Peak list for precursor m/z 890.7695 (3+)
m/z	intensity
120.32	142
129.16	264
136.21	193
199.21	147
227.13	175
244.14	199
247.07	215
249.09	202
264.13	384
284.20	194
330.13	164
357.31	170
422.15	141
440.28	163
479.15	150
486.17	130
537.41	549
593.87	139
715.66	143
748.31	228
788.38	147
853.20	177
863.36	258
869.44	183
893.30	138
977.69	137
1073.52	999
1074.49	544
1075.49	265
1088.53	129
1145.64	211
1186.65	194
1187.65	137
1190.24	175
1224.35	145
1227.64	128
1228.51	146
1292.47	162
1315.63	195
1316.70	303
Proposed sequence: QYFGGFGEIENIELPIDTKTNER [90%]
PTMs: none
Mass error: -4.0 ppm
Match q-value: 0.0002
From protein: Heterogeneous nuclear ribonucleoprotein D-like-A (hnrnpdl-a, Q7ZX83)
Precursor neutral mass: 2669.287 Da
Residues the ladder does not order: Q1-Y2, F3-G4, G5-E8, I9-I12, P15-I16, T18-R23
Assignments: a2 at 264.13 | b3-NH3 at 422.15 | b4-NH3 at 479.15 | y9²⁺ at 537.41 | y10²⁺ at 593.87 | y6 at 748.31 | y7 at 863.36 | y15²⁺ at 893.30 | y9 at 1073.52 | y9 iso1 at 1074.49 | y19²⁺ at 1088.53 | y10 at 1186.65 | y10 iso1 at 1187.65 | y21²⁺ at 1190.24 | y11 at 1315.63

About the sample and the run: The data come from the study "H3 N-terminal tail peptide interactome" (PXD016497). Material from Xenopus laevis was analysed. Experimental condition: material: egg extract; extract: biotinylated H3.3 N-terminal tail peptide pull-down, streptavidin beads. Digest: trypsin. Measured on Orbitrap Fusion (HCD). Fragment m/z values are accurate only to about 0.5.